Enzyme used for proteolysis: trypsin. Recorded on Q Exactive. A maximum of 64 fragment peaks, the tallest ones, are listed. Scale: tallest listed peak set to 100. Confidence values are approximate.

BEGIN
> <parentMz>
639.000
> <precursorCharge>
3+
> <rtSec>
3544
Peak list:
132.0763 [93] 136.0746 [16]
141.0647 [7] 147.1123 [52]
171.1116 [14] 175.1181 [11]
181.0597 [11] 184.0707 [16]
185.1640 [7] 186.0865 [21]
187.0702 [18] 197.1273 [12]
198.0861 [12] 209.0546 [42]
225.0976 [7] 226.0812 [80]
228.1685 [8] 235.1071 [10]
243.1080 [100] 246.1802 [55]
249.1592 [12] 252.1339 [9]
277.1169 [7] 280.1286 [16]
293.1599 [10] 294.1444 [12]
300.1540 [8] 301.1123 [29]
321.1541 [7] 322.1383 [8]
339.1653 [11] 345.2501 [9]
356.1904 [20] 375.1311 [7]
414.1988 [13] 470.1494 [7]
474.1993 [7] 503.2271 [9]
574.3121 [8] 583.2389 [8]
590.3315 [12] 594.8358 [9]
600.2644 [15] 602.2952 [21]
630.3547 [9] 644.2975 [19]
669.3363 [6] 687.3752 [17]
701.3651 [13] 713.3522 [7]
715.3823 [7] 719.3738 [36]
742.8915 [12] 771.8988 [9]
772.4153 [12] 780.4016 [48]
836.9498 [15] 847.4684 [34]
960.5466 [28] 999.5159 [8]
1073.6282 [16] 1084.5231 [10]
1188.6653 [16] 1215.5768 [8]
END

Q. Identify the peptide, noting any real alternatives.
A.
#1 NQLGENADLLKENMVVK, 0.99

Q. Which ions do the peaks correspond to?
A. y1 (147.1123), int(LG) (171.1116), int(NA) (186.0865), int(GE) (187.0702), b2-H2O (225.0976), b2-NH3 (226.0812), y2-H2O (228.1685), b2 (243.1080), y2 (246.1802), int(LGE) (300.1540), int(GEN) (301.1123), b3-NH3 (339.1653), y3 (345.2501), b3 (356.1904), int(ENM) (375.1311), int(LGEN) (414.1988), int(ENMV) (474.1993), int(KENM) (503.2271), y5 (590.3315), y10 2+ (594.8358), y11 2+ (630.3547), y12 2+ (687.3752), y6-H2O (701.3651), y6 (719.3738), y13-H2O 2+ (742.8915), y14-NH3 2+ (771.8988), y14 2+ (780.4016), y15 2+ (836.9498), y7 (847.4684), y8 (960.5466), y9 (1073.6282), y10 (1188.6653)

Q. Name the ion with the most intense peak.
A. The ion observed at m/z 243.1080 is b2. It represents the first 2 residues (NQ), charge 1+.

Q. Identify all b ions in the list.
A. b2 and b3.